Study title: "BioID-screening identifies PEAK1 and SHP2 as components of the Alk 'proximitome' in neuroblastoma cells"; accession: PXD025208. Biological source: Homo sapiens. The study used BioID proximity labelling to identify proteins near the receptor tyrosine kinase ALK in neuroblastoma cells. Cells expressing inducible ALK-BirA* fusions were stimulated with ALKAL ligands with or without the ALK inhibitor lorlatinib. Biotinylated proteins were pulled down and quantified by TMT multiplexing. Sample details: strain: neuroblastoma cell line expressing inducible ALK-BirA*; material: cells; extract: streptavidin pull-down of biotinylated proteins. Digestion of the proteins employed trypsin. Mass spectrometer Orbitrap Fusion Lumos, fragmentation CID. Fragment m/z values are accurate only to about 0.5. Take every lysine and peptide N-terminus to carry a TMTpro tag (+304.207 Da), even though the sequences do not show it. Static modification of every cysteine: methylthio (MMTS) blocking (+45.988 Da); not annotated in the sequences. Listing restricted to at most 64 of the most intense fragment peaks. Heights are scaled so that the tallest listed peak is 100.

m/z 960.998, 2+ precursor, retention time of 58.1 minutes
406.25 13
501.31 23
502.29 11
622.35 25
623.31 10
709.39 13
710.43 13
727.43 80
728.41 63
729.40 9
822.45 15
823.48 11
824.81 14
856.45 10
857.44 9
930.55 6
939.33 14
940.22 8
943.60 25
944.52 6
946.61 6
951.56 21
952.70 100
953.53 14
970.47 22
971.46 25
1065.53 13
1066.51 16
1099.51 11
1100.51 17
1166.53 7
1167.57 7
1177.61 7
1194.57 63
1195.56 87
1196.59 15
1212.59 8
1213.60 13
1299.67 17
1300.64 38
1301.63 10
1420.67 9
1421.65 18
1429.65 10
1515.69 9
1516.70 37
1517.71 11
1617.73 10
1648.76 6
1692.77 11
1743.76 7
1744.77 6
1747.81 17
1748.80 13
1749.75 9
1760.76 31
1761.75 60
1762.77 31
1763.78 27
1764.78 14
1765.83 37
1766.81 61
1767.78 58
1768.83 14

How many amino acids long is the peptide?
The peptide is 14 residues long.

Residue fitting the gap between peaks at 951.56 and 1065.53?
A residue mass of 114.04, that of asparagine (N), matches the observed gap of 113.97.

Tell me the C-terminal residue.
Arginine (R).

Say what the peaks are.
m/z 1195.56: y10-NH3
m/z 727.43: y6
m/z 1194.57: b8
m/z 1516.70: b11-H2O
m/z 622.35: b3
m/z 501.31: y4
m/z 970.47: y8
m/z 951.56: b6
m/z 1299.67: y11
m/z 822.45: b5
m/z 1196.59: y10-NH3 isotope
m/z 709.39: b4
m/z 1065.53: b7
m/z 406.25: b1
m/z 1099.51: y9
m/z 856.45: y7
m/z 623.31: b3 isotope
m/z 1420.67: b10
m/z 1515.69: y13
m/z 1212.59: y10
m/z 1177.61: b8-NH3
m/z 1166.53: a8

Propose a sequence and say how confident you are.
TSESLENEPENLVR
Assignment confidence: very strong, 99%